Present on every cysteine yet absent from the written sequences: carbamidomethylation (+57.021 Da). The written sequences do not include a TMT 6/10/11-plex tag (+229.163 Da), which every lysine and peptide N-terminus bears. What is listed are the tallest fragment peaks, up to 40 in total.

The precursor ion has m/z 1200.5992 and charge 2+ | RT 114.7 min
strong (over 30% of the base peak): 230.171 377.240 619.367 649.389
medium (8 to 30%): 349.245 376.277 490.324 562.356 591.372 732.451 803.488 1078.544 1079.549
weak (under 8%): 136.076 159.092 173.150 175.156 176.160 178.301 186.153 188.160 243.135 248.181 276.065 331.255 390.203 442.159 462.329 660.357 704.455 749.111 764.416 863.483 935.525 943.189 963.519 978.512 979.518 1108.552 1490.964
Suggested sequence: FLELACDSQEDVDSWK
Confidence in the match: 99%
Calculated monoisotopic mass: 2399.1721 Da; Mass error: +4.9 ppm; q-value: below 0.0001; Protein match: Dynamin-3 (Dnm3, Q8BZ98); Location: 598-613; Protein's organism: Mus musculus; Neutral mass: 2399.184 Da; Stretches of unproven order: S8-E10
Marked peaks:
y1+ +K 376.277
y2+ +W 562.356
y3+ +S 649.389
y4+ +D 764.416
y5+ +V 863.483
y6+ +D 978.512
b1+ +F 377.240
b2+ +L 490.324
b3+ +E 619.367
b4+ +L 732.451
b5+ +A 803.488
b6+ +C 963.519
b7+ +D 1078.544
a1+ 349.245
a2+ 462.329
a3+ 591.372
a4+ 704.455
a6+ 935.525
internal-LE 243.135
internal-CD 276.065
imm(W) 159.092
whole tag 230.171
y6+ isotope 979.518
b7+ isotope 1079.549

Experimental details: The sample material stems from Mus musculus. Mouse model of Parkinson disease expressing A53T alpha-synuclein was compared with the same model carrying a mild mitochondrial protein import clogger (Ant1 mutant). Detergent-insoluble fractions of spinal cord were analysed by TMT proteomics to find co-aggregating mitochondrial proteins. Conditions of this sample: material: spinal cord, Triton X-100 insoluble fraction; extract: 0.5% Triton X-100 insoluble fraction. Protein digestion was performed with trypsin. These spectra were measured on Orbitrap Fusion Lumos.